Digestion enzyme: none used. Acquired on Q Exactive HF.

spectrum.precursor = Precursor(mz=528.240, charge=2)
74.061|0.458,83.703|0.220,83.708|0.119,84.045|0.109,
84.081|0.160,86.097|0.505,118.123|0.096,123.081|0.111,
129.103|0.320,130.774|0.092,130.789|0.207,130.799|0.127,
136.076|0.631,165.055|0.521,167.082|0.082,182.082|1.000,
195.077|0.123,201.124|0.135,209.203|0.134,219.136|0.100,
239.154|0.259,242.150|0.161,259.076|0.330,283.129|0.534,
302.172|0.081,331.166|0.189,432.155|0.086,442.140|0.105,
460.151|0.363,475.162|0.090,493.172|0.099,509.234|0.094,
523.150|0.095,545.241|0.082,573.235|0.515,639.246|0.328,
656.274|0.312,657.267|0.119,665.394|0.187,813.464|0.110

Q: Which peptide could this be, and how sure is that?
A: [Gln->pyro-Glu]-QM[Oxidation]SNITVTY
Probability correct: 99%
Alternative assignments: none in contention

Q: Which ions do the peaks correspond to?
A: 182.082 y1 | 136.076 immonium Y | 283.129 y2 | 573.235 b5 | 86.097 immonium L/I | 74.061 immonium T | 460.151 b4 | 259.076 b2 | 656.274 b6-H2O | 201.124 internal TV | 195.077 b2-CH4SO | 84.045 a1 | 442.140 b4-H2O | 509.234 b5-CH4SO | 432.155 a4 | 545.241 a5 | 302.172 internal TVT